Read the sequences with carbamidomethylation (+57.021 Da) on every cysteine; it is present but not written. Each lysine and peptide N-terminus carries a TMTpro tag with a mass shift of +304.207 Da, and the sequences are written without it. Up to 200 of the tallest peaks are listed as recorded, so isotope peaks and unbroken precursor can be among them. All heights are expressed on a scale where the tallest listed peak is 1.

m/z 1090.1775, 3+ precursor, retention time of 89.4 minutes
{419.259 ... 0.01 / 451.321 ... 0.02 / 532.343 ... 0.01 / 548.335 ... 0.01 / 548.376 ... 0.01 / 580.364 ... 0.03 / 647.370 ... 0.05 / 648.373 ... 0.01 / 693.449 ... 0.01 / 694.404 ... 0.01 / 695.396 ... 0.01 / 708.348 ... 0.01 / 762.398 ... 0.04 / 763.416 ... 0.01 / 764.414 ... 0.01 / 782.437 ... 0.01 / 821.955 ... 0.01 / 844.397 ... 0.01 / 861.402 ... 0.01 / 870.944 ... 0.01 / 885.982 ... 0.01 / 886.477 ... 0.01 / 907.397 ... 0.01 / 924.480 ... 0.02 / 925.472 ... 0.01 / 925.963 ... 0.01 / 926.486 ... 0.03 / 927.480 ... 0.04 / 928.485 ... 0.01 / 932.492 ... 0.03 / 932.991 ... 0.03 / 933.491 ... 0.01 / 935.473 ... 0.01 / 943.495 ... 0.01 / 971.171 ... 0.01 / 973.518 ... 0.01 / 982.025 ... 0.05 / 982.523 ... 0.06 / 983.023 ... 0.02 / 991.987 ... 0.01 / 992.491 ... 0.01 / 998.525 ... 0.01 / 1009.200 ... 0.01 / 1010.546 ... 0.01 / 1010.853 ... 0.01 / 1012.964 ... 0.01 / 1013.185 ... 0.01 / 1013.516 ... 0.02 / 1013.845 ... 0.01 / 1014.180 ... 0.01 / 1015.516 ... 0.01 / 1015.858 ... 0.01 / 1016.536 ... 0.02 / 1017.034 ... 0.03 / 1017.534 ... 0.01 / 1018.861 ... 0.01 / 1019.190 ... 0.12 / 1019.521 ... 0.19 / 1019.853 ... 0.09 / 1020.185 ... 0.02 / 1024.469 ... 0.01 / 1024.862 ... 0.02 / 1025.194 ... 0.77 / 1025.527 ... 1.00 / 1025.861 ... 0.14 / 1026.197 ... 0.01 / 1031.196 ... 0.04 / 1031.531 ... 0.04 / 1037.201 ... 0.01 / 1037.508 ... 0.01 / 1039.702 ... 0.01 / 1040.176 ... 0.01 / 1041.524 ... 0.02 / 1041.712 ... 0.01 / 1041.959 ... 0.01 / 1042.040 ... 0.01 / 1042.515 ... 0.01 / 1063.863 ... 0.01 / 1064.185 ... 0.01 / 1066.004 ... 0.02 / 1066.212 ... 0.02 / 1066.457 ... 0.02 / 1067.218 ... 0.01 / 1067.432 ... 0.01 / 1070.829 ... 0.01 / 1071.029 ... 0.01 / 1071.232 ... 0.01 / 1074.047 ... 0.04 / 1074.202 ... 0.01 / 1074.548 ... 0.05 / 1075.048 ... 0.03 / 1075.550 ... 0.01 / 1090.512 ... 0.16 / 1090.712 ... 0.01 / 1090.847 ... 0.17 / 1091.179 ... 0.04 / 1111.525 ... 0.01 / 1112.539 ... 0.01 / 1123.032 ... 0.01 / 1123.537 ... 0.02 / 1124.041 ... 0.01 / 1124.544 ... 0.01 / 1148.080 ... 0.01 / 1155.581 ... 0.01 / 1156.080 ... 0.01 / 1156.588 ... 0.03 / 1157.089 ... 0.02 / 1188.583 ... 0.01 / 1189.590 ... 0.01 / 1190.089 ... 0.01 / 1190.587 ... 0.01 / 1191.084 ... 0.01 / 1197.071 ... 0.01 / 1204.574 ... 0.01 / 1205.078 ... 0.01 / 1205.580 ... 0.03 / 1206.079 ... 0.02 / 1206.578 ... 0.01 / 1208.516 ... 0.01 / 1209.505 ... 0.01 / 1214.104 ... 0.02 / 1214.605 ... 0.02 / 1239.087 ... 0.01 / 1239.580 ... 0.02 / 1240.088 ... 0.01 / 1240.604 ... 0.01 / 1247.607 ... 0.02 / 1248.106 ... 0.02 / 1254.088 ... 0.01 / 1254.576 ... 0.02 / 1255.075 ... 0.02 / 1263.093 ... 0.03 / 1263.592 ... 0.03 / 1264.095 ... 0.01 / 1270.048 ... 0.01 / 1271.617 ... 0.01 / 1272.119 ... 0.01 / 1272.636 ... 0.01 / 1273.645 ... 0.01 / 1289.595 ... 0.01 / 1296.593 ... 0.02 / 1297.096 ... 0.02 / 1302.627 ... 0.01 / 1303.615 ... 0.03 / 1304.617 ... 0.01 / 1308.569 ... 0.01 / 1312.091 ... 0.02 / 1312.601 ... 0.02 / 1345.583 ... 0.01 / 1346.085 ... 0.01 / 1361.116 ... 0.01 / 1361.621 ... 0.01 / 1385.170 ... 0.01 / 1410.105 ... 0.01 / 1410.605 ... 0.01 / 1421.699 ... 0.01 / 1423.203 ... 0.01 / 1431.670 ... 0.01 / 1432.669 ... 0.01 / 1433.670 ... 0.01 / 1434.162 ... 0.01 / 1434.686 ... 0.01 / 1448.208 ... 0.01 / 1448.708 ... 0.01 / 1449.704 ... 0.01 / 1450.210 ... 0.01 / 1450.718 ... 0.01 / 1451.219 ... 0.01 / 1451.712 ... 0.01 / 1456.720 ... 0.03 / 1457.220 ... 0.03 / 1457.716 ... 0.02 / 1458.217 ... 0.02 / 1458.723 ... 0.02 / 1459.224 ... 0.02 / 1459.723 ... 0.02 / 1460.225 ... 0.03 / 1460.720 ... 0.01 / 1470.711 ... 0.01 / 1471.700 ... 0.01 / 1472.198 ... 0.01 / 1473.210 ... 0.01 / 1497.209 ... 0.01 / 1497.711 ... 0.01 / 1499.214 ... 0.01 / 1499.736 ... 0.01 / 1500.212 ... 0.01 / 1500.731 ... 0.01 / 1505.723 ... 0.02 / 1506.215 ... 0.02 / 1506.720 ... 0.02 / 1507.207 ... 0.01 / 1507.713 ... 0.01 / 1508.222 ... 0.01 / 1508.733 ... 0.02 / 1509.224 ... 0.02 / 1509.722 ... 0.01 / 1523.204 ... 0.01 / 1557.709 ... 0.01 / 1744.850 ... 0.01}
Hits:
#1 NLDNYTYNEKVS(+79.97)DYS(+79.97)NEK | highly likely
PTMs: phosphorylation on S12 and phosphorylation on S15 | Chemical formula: C118[13C]21H215N27[15N]6O52P2 | Precursor mass error: -2.7 ppm | Intensity explained: 18% | Bonds covered: 15 of 17 | Observed mass: 3267.511 Da
Peak identities: 419.259 -> b1 | 451.321 -> y1 | 532.343 -> b2 | 580.364 -> y2 | 647.370 -> b3 | 648.373 -> b3 iso1 | 694.404 -> y3 | 861.402 -> y4 | 924.480 -> b5 | 926.486 -> y5-H3PO4 | 932.492 -> b10 2+ | 932.991 -> b10 2+ iso1 | 933.491 -> b10 2+ iso2 | 973.518 -> b11-NH3 2+ | 982.025 -> b11 2+ | 982.523 -> b11 2+ iso1 | 983.023 -> b11 2+ iso2 | 991.987 -> y11-H3PO4 2+ | 992.491 -> y11-H3PO4 2+ iso1 | 1016.536 -> b12-H3PO4 2+ | 1017.034 -> b12-H3PO4 2+ iso1 | 1017.534 -> b12-H3PO4 2+ iso2 | 1024.469 -> y5 | 1041.524 -> y6-H3PO4 | 1074.047 -> b13-H3PO4 2+ | 1074.548 -> b13-H3PO4 2+ iso1 | 1075.048 -> b13-H3PO4 2+ iso2 | 1075.550 -> b13-H3PO4 2+ iso3 | 1123.032 -> b13 2+ | 1123.537 -> b13 2+ iso1 | 1124.041 -> b13 2+ iso2 | 1124.544 -> b13 2+ iso3 | 1155.581 -> b14-H3PO4 2+ | 1156.080 -> b14-H3PO4 2+ iso1 | 1188.583 -> b7 | 1189.590 -> b7 iso1 | 1190.587 -> b7 iso2 | 1204.574 -> b14 2+ | 1205.078 -> b14 2+ iso1 | 1205.580 -> y14-H3PO4 2+ | 1206.079 -> y14-H3PO4 2+ iso1 | 1206.578 -> y14-H3PO4 2+ iso2 | 1208.516 -> y7-H3PO4 | 1239.087 -> b15-H3PO4 2+ | 1239.580 -> b15-H3PO4 2+ iso1 | 1240.088 -> b15-H3PO4 2+ iso2 | 1254.576 -> y14 2+ | 1255.075 -> y14 2+ iso1 | 1302.627 -> b8 | 1431.670 -> b9 | 1432.669 -> b9 iso1 | 1433.670 -> b9 iso2

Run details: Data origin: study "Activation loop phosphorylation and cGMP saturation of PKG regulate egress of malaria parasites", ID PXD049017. Species of origin: Plasmodium falciparum 3D7. Conditions of this sample: strain: 3D7; material: schizonts; treatment: compound 2 for 2 h then washout for 15 min; extract: phosphopeptides (SMOAC TiO2 and Fe-NTA), high pH reversed-phase fraction; tmt mix: PKG-GFP control, pkg T695A and pkg T695E lines (rapamycin treated), 3 biological x 2 technical replicates; fraction: 4. Proteolytic enzyme: trypsin. The measurements used Orbitrap Eclipse as the mass spectrometer and CID for fragmentation.